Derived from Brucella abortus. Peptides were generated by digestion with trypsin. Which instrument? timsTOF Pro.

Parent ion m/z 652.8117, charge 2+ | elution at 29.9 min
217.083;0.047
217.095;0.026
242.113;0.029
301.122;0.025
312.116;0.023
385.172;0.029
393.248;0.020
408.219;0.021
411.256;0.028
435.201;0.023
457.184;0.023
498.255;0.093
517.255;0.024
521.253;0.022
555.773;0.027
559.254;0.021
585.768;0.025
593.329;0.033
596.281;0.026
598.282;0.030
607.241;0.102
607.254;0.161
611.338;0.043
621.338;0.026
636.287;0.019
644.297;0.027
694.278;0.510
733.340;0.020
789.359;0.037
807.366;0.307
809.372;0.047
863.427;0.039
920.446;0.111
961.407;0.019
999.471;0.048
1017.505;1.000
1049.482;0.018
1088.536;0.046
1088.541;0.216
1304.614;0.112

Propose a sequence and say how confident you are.
TDAPLLSGDEMR
Certainty: secure

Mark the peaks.
y9	1017.505
y6	694.278
y7	807.366
y10	1088.541
y5	607.254
p	1304.614
y8	920.446
b5	498.255
b10	999.471
b2	217.083
b6	611.338
y7-H2O	789.359
b6-H2O	593.329
b4	385.172
p-NH3++	644.297
y3	435.201

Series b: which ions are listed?
b2, b4, b5, b6 and b10.

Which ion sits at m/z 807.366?
m/z 807.366 corresponds to y7, i.e. the last 7 residues (LSGDEMR), charge 1+.

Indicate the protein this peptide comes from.
5-hydroxyisourate hydrolase (BruAb1_0530, Q57EL5), residues 47 to 58.

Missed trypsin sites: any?
Zero.